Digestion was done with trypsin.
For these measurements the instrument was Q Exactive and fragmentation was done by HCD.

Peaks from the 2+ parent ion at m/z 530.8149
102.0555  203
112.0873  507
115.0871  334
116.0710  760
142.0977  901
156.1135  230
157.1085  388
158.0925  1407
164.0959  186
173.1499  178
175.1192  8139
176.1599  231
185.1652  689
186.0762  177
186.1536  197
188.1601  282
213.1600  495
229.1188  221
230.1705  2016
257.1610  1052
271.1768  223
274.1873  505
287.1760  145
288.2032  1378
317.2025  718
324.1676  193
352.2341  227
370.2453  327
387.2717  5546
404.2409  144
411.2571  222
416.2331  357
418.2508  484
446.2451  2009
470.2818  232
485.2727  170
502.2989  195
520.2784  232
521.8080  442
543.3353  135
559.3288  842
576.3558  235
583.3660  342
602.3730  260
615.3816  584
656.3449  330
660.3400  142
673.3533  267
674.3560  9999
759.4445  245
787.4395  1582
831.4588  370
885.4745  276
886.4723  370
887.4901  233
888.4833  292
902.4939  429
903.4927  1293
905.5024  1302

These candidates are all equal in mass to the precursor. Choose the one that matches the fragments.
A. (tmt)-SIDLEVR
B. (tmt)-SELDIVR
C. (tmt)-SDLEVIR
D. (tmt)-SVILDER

Option B, (tmt)-SELDIVR. Totals of matched b and y ions: 4 for A, 10 for B, 5 for C and 2 for D.

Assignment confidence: 0.99
Peak labels: 175.1192: y1 +R, 274.1873: y2 +V, 387.2717: y3 +I, 502.2989: y4 +D, 615.3816: y5 +L, 317.2025: b1 +(tmt)-S, 446.2451: b2 +E, 559.3288: b3 +L, 674.3560: b4 +D, 787.4395: b5 +I, 157.1085: y1-H2O, 158.0925: y1-NH3, 257.1610: y2-NH3, 370.2453: y3-NH3, 485.2727: y4-NH3, 656.3449: b4-H2O, 418.2508: a2, 759.4445: a5, 521.8080: parent-H2O^2+, 185.1652: int IV-CO, 213.1600: int IV, 229.1188: int LD, 102.0555: immonium E, 112.0873: immonium R-NH3, 230.1705: cleaved tag